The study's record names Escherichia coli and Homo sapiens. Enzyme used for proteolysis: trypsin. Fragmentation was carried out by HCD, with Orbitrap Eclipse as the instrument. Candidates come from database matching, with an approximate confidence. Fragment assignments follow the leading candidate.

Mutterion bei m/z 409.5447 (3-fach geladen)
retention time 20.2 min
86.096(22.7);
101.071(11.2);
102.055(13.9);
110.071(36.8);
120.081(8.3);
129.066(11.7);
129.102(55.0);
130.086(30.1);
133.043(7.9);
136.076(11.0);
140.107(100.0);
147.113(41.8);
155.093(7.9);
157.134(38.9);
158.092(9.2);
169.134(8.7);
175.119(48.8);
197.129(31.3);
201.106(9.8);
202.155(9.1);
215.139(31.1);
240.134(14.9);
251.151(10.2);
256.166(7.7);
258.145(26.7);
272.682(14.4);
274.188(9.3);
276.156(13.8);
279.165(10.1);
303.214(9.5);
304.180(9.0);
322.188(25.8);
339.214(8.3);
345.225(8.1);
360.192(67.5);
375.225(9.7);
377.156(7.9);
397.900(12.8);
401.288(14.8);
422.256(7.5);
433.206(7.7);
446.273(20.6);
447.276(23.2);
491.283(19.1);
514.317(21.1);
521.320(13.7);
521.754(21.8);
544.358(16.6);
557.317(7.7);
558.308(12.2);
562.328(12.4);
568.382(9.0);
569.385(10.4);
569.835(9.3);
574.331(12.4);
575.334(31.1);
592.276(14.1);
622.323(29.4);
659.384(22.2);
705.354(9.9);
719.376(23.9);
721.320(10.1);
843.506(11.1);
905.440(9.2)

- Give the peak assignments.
  86.10 [Imm-L/I]; 102.06 [Imm-E]; 110.07 [Imm-H]; 129.10 [y1-18]; 130.09 [y1-17]; 133.04 [Imm-C(cam)]; 147.11 [y1]; 157.13 [a2]; 258.15 [y2-18]; 276.16 [y2]; 304.18 [b3-18]; 322.19 [b3]; 375.23 [y3]; 521.75 [y8^2]; 592.28 [y5]; 721.32 [y6]; 905.44 [y7]

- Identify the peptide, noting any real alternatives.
  #1 AIHK[Propionyl]EGC[Carbamidomethyl]VEK	strong, 90%

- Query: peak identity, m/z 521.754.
  m/z 521.754 is y8^2: the last 8 residues (HKEGCVEK), charge 2+.